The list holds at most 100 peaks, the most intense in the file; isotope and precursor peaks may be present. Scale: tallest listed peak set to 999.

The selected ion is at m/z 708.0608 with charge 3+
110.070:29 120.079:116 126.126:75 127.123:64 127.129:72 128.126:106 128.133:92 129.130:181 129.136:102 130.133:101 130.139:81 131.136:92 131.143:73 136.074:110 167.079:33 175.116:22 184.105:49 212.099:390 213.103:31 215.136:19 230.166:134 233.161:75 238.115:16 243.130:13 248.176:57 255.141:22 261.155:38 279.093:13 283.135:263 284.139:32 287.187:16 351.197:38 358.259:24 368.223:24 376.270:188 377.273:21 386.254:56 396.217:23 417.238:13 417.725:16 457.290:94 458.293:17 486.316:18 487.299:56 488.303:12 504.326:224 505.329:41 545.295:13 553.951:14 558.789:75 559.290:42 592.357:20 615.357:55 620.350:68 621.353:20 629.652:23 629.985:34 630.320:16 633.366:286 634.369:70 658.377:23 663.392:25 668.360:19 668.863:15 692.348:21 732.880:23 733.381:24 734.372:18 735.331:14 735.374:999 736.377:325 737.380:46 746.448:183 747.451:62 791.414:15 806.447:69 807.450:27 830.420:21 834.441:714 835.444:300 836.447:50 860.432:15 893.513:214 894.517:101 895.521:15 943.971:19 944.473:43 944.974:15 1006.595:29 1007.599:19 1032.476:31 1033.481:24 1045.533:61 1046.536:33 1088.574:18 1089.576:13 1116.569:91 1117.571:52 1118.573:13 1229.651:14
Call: [TMT6plex]-GVAYDVPNAIFLEQK[TMT6plex]
Estimated probability: 99%
Mods: a TMT 6/10/11-plex tag on the N-terminus and a TMT 6/10/11-plex tag on K15; Monoisotopic mass: 2121.1876 Da; Share of listed intensity explained: 89%; Backbone bonds with an ion: 13 of 14; Protein's organism: Mus musculus; Measured neutral mass: 2121.161 Da
Fragment ions: 376.270 y1+, 504.326 y2+, 633.366 y3+, 746.448 y4+, 893.513 y5+, 1006.595 y6+, 287.187 b1+, 386.254 b2+, 457.290 b3+, 620.350 b4+, 735.374 b5+, 834.441 b6+, 1045.533 b8+, 1116.569 b9+, 1229.651 b10+, 486.316 y2-H2O+, 487.299 y2-NH3+, 615.357 y3-H2O+, 358.259 a2+, 592.357 a4+, 806.447 a6+, 1088.574 a9+, 184.105 int PN-CO, 212.099 int PN, 215.136 int LE-CO, 233.161 int IF-CO, 243.130 int LE, 261.155 int IF, 279.093 int YD, 283.135 int PNA, 396.217 int PNAI, 120.079 imm. F, 136.074 imm. Y, 230.166 whole tag, 126.126 tag reporter, 127.123 tag reporter, 127.129 tag reporter, 128.126 tag reporter, 128.133 tag reporter, 129.130 tag reporter, 129.136 tag reporter, 130.133 tag reporter, 130.139 tag reporter, 131.136 tag reporter, 131.143 tag reporter, 213.103 int PN 13C, 284.139 int PNA 13C, 377.273 y1+ 13C, 458.293 b3+ 13C, 488.303 y2-NH3+ 13C, 505.329 y2+ 13C, 621.353 b4+ 13C, 634.369 y3+ 13C, 736.377 b5+ 13C, 737.380 b5+ 13C2, 747.451 y4+ 13C, 807.450 a6+ 13C, 835.444 b6+ 13C, 836.447 b6+ 13C2, 894.517 y5+ 13C, 895.521 y5+ 13C2, 1007.599 y6+ 13C, 1046.536 b8+ 13C, 1089.576 a9+ 13C, 1117.571 b9+ 13C, 1118.573 b9+ 13C2

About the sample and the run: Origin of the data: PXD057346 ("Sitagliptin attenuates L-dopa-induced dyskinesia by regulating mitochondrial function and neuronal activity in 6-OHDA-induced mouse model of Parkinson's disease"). The sample analysed here came from Mus musculus. Sample details: run type: fraction series; material: striatum; mixed conditions: vehicle + L-dopa and sitagliptin + L-dopa; fraction: fraction 05. Digestion protease: trypsin. Note that the data were acquired on Orbitrap Exploris 240 with HCD fragmentation.